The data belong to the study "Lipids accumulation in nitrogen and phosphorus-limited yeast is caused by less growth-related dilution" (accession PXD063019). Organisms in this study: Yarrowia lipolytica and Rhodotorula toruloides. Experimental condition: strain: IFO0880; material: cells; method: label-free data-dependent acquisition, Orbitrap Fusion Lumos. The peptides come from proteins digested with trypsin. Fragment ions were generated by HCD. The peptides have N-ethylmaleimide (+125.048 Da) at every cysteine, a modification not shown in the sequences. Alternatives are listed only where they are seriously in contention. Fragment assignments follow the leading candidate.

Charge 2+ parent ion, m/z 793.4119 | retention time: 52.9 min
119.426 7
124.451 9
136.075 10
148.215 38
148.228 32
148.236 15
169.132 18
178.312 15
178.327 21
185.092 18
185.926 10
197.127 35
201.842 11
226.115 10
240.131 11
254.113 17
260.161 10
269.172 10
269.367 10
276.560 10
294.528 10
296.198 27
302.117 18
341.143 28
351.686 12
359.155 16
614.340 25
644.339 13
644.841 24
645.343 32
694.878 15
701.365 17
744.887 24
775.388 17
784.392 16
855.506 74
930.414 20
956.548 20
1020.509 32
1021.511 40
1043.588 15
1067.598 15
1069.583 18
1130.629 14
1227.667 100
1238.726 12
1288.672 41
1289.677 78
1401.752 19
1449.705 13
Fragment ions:
y8: 855.506
y9 +T: 956.548
y10 +S: 1043.588
y11 +S: 1130.629
y12 +P: 1227.667
y12++: 614.340
y14 +SS: 1401.752
y14++: 701.365
y15++ +S: 744.887
b2 +PS: 185.092
b4 +SS: 359.155
b3-H2O: 254.113
b4-H2O: 341.143
Best hit: PSSSPSSTPSTAVRPK
Probability: 90%
Not ruled out: none found
Chemical formula: C66H112N20O25 | Theoretical neutral mass: 1584.8107 Da | Cleavages seen: 7 of 15 | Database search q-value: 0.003